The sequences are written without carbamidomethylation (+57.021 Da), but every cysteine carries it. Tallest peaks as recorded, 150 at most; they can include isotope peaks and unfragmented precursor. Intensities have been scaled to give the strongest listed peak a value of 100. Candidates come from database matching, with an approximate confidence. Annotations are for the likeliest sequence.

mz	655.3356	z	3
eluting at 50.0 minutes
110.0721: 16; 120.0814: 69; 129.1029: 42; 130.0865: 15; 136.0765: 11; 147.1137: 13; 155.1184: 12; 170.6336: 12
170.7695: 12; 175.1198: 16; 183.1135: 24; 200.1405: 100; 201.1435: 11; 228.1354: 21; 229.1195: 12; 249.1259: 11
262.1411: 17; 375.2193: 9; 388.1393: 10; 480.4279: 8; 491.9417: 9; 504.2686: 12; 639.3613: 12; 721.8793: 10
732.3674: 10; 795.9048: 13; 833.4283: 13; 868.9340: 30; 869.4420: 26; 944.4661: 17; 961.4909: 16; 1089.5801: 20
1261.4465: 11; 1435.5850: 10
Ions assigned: 147.11 y1 +K, 262.14 y2 +D, 375.22 y3 +L, 504.27 y4 +E, 833.43 y7 +TLD, 961.49 y8 +Q, 1089.58 y9 +K, 868.93 y14²⁺, 228.14 b2 +NL, 129.10 y1-H2O, 130.09 y1-NH3, 944.47 y8-NH3, 721.88 y12-H2O²⁺, 200.14 a2, 229.12 int(LD), 388.14 int(EEE), 120.08 imm. F, 201.14 a2 isotope, 869.44 y14²⁺ isotope
ID: NLFEEELKQTLDELDK (confidence 99%)
Mods: none | Molecular formula: C86H138N20O32 | Theoretical neutral mass: 1962.9786 Da | Explained intensity: 71% | Stretches of unproven order: N1-L2, F3-L7, T10-D12

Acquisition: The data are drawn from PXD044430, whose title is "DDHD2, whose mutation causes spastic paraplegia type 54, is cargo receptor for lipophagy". Sample species: Homo sapiens. The sample: strain: 293T; material: cell lysate; genotype: FLAG-DDHD2 overexpression; treatment: oleic acid; extract: anti-FLAG immunoprecipitation. enzyme=trypsin. Instrument: Orbitrap Fusion Lumos, HCD.